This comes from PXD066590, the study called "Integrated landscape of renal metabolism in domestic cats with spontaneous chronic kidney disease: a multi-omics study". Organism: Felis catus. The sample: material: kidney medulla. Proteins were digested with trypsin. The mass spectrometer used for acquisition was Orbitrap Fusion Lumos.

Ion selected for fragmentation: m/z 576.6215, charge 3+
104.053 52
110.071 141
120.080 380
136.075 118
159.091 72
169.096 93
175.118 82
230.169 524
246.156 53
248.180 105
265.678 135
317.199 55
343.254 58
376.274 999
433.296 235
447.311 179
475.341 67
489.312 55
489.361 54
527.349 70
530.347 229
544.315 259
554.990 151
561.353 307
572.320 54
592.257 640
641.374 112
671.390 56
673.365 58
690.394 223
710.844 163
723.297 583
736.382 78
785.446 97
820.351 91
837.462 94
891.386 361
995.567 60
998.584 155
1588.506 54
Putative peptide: [TMT6plex]-SC[Carbamidomethyl]DMPAFENAK[TMT6plex]
How sure: 0.99
Lower-ranked matches: none found
Molecular formula: C68[13C]8H120N16[15N]2O23S2 | Calculated monoisotopic mass: 1726.8424 Da | Precursor mass error: +0.1 ppm | Explained intensity: 63% | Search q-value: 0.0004 | Protein's organism: Felis catus | Neutral mass: 1726.843 Da
Identified fragments:
mz,ion
376.274,y(1)
592.257,b(3)
723.297,b(4)
230.169,whole tag
120.080,Imm-F
891.386,b(6)
561.353,y(3)
690.394,y(4)
447.311,y(2)
837.462,y(5)
169.096,PA internal
820.351,b(5)
673.365,y(4)-NH3
317.199,b(1)
104.053,Imm-M